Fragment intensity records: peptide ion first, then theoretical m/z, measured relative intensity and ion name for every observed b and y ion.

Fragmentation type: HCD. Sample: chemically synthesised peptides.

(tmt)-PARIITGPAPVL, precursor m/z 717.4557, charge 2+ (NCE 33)
132.102 | 10 (y1) / 231.170 | 60 (y2) / 328.223 | 579 (y3) / 399.260 | 20 (y4)
441.292 | 20 (b6 2+) / 469.803 | 120 (b7 2+) / 496.313 | 40 (y5) / 518.329 | 140 (b8 2+)
518.829 | 60 (y10 2+) / 553.334 | 90 (y6) / 553.848 | 719 (b9 2+) / 554.348 | 310 (y11 2+)
602.374 | 470 (b10 2+) / 651.908 | 999 (b11 2+) / 654.382 | 30 (y7) / 667.445 | 20 (b4)
780.529 | 70 (b5) / 881.577 | 90 (b6) / 938.598 | 100 (b7) / 1035.651 | 20 (b8)
1106.688 | 639 (b9) / 1107.688 | 260 (y11)

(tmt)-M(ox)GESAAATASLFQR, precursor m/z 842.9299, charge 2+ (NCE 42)
175.119 | 999 (y1) / 303.178 | 160 (y2) / 377.206 | 70 (b1) / 434.227 | 60 (b2)
450.246 | 200 (y3) / 563.330 | 120 (y4) / 721.399 | 230 (y6) / 792.376 | 80 (b6)
822.447 | 100 (y7) / 863.413 | 60 (b7) / 893.484 | 120 (y8) / 964.521 | 130 (y9)
1035.558 | 180 (y10) / 1122.590 | 200 (y11) / 1251.633 | 50 (y12) / 1308.654 | 200 (y13)

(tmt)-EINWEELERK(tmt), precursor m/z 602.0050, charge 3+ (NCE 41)
266.692 | 290 (y2 2+) / 331.213 | 330 (y3 2+) / 359.213 | 669 (b1) / 376.276 | 709 (y1)
387.755 | 410 (y4 2+) / 452.277 | 460 (y5 2+) / 472.297 | 330 (b2) / 532.377 | 50 (y2)
586.340 | 999 (b3) / 609.838 | 140 (y7 2+) / 666.859 | 220 (y8 2+) / 714.870 | 140 (b9 2+)
723.401 | 350 (y9 2+) / 772.419 | 500 (b4) / 774.503 | 60 (y4) / 901.462 | 380 (b5)
1030.504 | 390 (b6) / 1032.589 | 70 (y6) / 1143.588 | 60 (b7) / 1218.668 | 50 (y7)
1272.631 | 80 (b8) / 1332.711 | 60 (y8)

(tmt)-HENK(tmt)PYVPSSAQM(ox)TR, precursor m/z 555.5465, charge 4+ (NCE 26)
175.119 | 10 (y1) / 305.661 | 10 (b3 2+) / 323.196 | 90 (b4 3+) / 355.169 | 10 (y6 2+)
355.547 | 130 (b5 3+) / 409.901 | 480 (b6 3+) / 423.202 | 30 (y3) / 442.924 | 310 (b7 3+)
447.211 | 549 (y8 2+) / 475.275 | 20 (b8 3+) / 484.290 | 260 (b4 2+) / 496.745 | 10 (y9 2+)
504.285 | 20 (b9 3+) / 551.261 | 80 (y4) / 614.348 | 320 (b6 2+) / 622.298 | 50 (y5)
663.882 | 999 (b7 2+) / 709.330 | 90 (y6) / 755.925 | 40 (b9 2+) / 796.362 | 120 (y7)
799.441 | 20 (b10 2+) / 834.959 | 10 (b11 2+) / 893.415 | 360 (y8)

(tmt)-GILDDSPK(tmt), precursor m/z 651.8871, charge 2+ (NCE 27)
287.192 | 60 (b1) / 376.276 | 110 (y1) / 400.276 | 210 (b2) / 473.328 | 230 (y2)
513.360 | 120 (b3) / 560.361 | 999 (y3) / 628.387 | 539 (b4) / 675.387 | 420 (y4)
743.414 | 959 (b5) / 790.414 | 140 (y5) / 830.446 | 140 (b6) / 903.498 | 160 (y6)

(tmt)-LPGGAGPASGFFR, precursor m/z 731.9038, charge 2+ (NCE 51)
175.119 | 999 (y1) / 322.187 | 150 (y2) / 343.254 | 949 (b1) / 440.307 | 20 (b2)
469.256 | 50 (y3) / 497.328 | 90 (b3) / 526.277 | 130 (y4) / 554.350 | 370 (b4)
613.309 | 110 (y5) / 625.387 | 160 (b5) / 682.409 | 589 (b6) / 684.346 | 80 (y6)
781.399 | 100 (y7) / 838.421 | 60 (y8) / 850.498 | 20 (b8) / 909.458 | 30 (y9)
937.530 | 20 (b9) / 966.479 | 40 (y10) / 1023.501 | 80 (y11) / 1120.553 | 90 (y12)

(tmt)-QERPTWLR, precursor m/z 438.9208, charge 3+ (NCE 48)
175.119 | 999 (y1) / 288.203 | 130 (y2) / 322.190 | 50 (b3 2+) / 358.229 | 390 (b1)
474.282 | 110 (y3) / 487.271 | 190 (b2) / 575.330 | 120 (y4) / 672.383 | 120 (y5)

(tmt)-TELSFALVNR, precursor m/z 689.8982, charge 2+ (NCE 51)
175.119 | 759 (y1) / 289.162 | 120 (y2) / 331.218 | 360 (b1) / 388.230 | 100 (y3)
460.260 | 919 (b2) / 501.314 | 60 (y4) / 572.352 | 70 (y5) / 573.345 | 599 (b3)
660.377 | 999 (b4) / 719.420 | 20 (y6) / 806.452 | 50 (y7) / 807.445 | 320 (b5)
878.482 | 130 (b6) / 919.536 | 30 (y8)

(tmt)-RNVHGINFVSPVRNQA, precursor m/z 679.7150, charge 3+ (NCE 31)
368.724 | 285 (b4 2+) / 397.235 | 428 (b5 2+) / 453.777 | 428 (b6 2+) / 510.799 | 999 (b7 2+)
584.333 | 999 (b8 2+) / 633.867 | 714 (b9 2+) / 677.383 | 428 (b10 2+) / 684.379 | 571 (y6)
771.411 | 999 (y7) / 870.479 | 428 (y8) / 1017.548 | 143 (y9) / 1131.591 | 285 (y10)

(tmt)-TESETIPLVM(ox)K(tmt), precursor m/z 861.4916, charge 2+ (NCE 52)
331.218 | 779 (b1) / 376.276 | 330 (y1) / 460.260 | 929 (b2) / 547.292 | 599 (b3)
676.335 | 999 (b4) / 777.383 | 400 (b5) / 890.467 | 50 (b6)

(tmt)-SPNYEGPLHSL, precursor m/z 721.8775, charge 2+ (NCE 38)
110.071 | 999 (imm. H) / 219.134 | 30 (y2) / 317.202 | 220 (b1) / 356.193 | 270 (y3)
528.298 | 140 (b3) / 566.330 | 20 (y5) / 612.814 | 70 (b9 2+) / 623.351 | 40 (y6)
656.330 | 70 (b10 2+) / 691.361 | 140 (b4) / 820.404 | 220 (b5) / 877.425 | 470 (b6)
974.478 | 70 (b7) / 1087.562 | 290 (b8) / 1126.553 | 20 (y10)

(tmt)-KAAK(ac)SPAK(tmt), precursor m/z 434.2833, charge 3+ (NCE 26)
272.686 | 839 (y3 2+) / 316.202 | 210 (y4 2+) / 335.726 | 160 (b4 2+) / 376.276 | 310 (y1)
379.242 | 260 (b5 2+) / 401.255 | 20 (y5 2+) / 427.768 | 20 (b6 2+) / 429.302 | 150 (b2)
447.313 | 190 (y2) / 500.339 | 190 (b3) / 544.366 | 999 (y3) / 631.398 | 390 (y4)
670.445 | 160 (b4) / 757.477 | 270 (b5)